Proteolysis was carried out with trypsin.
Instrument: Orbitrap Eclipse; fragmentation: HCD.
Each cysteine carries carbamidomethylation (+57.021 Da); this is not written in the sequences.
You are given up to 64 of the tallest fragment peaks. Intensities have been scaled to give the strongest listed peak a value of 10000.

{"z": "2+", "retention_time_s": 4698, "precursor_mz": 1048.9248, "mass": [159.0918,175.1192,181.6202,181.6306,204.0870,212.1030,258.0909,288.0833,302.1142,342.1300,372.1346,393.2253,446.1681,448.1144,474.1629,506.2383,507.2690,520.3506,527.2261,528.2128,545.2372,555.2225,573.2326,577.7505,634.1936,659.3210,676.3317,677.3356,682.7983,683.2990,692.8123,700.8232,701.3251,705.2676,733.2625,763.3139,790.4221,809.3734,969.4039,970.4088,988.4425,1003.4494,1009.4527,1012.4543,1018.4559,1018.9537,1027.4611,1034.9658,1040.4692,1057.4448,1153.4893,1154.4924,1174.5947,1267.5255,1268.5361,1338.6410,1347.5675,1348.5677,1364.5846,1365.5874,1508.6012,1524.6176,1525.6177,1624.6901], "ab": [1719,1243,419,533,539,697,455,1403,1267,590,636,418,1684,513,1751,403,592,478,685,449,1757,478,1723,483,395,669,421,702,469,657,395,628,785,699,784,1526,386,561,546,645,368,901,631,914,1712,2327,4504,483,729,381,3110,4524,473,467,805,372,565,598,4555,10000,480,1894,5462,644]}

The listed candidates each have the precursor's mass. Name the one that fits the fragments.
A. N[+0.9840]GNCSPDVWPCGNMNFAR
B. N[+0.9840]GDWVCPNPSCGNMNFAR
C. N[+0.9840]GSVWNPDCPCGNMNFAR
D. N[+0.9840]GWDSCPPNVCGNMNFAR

Answer: B (N[+0.9840]GDWVCPNPSCGNMNFAR). Per candidate, the matched b and y ions number 5 for A, 14 for B, 6 for C and 6 for D.

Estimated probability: 0.98
Matched peaks: 159.0918 [Imm-W], 175.1192 [y1], 288.0833 [b3], 372.1346 [internal CPN], 393.2253 [y3], 446.1681 [a4], 474.1629 [b4], 507.2690 [y4], 545.2372 [a5], 555.2225 [b5-H2O], 573.2326 [b5], 682.7983 [y12²⁺], 683.2990 [y12²⁺ 13C], 705.2676 [a6], 733.2625 [b6], 809.3734 [y7], 969.4039 [y8], 970.4088 [y8 13C], 1153.4893 [y10], 1267.5255 [y11], 1347.5675 [y12-NH3], 1348.5677 [y12-NH3 13C], 1364.5846 [y12], 1524.6176 [y13]